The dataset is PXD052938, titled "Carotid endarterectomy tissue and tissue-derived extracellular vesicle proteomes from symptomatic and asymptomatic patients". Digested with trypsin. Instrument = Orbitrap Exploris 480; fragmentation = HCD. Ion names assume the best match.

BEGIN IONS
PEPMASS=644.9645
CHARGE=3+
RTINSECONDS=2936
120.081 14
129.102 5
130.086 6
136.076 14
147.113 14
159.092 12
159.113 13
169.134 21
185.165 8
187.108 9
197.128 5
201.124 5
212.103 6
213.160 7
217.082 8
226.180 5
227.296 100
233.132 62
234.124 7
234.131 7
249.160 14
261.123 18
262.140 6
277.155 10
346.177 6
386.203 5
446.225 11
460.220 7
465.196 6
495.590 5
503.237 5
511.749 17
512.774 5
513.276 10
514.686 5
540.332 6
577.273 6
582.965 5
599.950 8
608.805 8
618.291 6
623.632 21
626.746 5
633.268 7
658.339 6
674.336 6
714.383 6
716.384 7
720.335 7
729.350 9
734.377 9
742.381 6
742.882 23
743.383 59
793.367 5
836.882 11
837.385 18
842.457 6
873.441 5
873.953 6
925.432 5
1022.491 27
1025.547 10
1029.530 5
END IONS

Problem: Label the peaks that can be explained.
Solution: imm F 120.08, y1-H2O 129.10, y1-NH3 130.09, y1 147.11, imm W 159.09, b2-CH4SO 197.13, a2 233.13, b2 261.12, y2 262.14, y4 446.23, int. SEFT 465.20, y9-NH3(2+) 503.24, y9(2+) 511.75, int. PNHDL 577.27, p-CH4SO(3+) 623.63, y6 674.34, y12-NH3(2+) 720.34, y13(2+) 793.37, y14(2+) 836.88, y14(2+)+i 837.39, y8 925.43, y9 1022.49

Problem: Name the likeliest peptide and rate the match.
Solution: M(+15.99)ISEFTWPNHDLPSDK
Probability: 99%

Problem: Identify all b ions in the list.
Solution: b2.